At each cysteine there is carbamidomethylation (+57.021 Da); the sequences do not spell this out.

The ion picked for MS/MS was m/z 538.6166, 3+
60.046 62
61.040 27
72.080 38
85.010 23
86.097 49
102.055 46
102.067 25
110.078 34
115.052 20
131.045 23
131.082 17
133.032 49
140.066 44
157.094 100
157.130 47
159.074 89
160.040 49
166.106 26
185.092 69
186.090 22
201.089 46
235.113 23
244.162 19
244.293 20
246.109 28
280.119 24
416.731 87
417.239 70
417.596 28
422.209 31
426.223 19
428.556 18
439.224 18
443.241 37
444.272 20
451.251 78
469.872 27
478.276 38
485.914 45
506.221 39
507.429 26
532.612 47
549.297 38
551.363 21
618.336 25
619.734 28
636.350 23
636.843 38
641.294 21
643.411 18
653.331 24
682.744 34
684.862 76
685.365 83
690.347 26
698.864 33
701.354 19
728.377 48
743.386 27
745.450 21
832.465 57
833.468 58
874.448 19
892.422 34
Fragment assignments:
244.162 y2 +PK
478.276 y4 +PH
832.465 y8
416.731 y8++
636.350 y13++
684.862 y14++ +P
728.377 y15++ +S
159.074 b2 +SA
246.109 b3 +S
653.331 b8
422.209 b5-H2O
131.082 a2
532.612 parent-H2O+++
72.080 V immonium
102.055 E immonium
685.365 y14++ isotope
833.468 y8 isotope
Interpretation: SASPPAAAEPSVAPHPK, high, 90%
Modifications: none
Chemical formula: C71H112N20O23
Monoisotopic mass: 1612.8209 Da
Precursor mass error: +4.4 ppm
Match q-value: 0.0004

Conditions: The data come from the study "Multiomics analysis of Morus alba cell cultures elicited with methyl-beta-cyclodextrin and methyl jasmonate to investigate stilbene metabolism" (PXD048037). Source species: Morus alba. Conditions of this sample: material: suspension culture cells; extract: total protein, phenol extraction, tryptic digest. Digested with trypsin. Setup: 6550 iFunnel Q-TOF LC/MS, CID.